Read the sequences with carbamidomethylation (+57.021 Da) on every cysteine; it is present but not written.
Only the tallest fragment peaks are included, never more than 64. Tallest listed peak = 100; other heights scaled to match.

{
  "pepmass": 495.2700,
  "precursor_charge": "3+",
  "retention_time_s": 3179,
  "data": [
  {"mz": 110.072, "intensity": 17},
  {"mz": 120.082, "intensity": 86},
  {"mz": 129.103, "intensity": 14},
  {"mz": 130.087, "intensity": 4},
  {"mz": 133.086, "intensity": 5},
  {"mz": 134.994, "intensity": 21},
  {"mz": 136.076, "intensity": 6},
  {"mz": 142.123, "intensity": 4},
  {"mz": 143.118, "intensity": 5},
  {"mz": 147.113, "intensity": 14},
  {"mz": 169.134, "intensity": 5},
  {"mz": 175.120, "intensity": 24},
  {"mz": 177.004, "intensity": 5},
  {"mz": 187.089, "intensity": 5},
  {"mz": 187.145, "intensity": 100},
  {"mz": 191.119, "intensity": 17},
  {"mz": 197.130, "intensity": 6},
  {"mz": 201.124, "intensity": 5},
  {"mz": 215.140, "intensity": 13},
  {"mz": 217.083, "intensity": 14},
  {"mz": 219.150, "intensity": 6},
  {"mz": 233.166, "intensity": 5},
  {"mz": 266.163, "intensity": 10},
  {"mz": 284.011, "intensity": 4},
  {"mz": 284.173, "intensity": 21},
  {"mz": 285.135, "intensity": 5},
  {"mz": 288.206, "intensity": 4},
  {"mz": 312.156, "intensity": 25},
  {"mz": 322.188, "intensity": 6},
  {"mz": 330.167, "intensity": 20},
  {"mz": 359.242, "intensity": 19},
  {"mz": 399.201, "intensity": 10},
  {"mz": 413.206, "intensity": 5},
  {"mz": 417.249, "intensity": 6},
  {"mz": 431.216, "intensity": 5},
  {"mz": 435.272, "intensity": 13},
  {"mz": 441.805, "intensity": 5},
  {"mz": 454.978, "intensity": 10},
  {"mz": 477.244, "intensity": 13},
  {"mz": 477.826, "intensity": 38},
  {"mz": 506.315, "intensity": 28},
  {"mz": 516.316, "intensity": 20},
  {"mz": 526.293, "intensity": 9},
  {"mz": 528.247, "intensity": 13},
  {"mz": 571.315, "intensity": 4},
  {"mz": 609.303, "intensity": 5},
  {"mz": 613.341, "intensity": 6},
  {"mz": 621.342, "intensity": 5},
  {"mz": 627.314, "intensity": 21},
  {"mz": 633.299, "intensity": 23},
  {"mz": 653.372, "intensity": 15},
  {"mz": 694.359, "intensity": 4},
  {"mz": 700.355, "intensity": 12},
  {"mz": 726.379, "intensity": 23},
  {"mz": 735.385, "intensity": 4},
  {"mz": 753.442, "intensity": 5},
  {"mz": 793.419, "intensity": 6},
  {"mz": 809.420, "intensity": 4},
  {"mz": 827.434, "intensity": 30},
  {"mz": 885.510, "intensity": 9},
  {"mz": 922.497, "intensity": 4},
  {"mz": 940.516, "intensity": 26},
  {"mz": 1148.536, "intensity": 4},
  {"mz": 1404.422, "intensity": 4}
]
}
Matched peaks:
147.113 → y1 +K
284.173 → y2 +H
399.201 → y3 +D
528.247 → y4 +E
627.314 → y5 +V
726.379 → y6 +V
827.434 → y7 +T
940.516 → y8 +L
215.140 → b2 +TI
330.167 → b3 +D
431.216 → b4 +T
129.103 → y1-H2O
130.087 → y1-NH3
266.163 → y2-H2O
609.303 → y5-H2O
809.420 → y7-H2O
922.497 → y8-H2O
197.130 → b2-H2O
312.156 → b3-H2O
413.206 → b4-H2O
526.293 → b5-H2O
187.145 → a2
201.124 → int TV
217.083 → int DT
110.072 → imm H
Sequence: TIDTILTVVEDHK (fairly confident)
PTMs: none; Mass error: -3.2 ppm; Share of listed intensity explained: 47%; Bond coverage: 11 of 12; Protein: Importin-8 (IPO8, O15397); Location: 614-626; Taxon: Homo sapiens; Residues whose order the peaks leave open: T1-I2

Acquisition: Organism(s): Homo sapiens. Acquired with HCD fragmentation.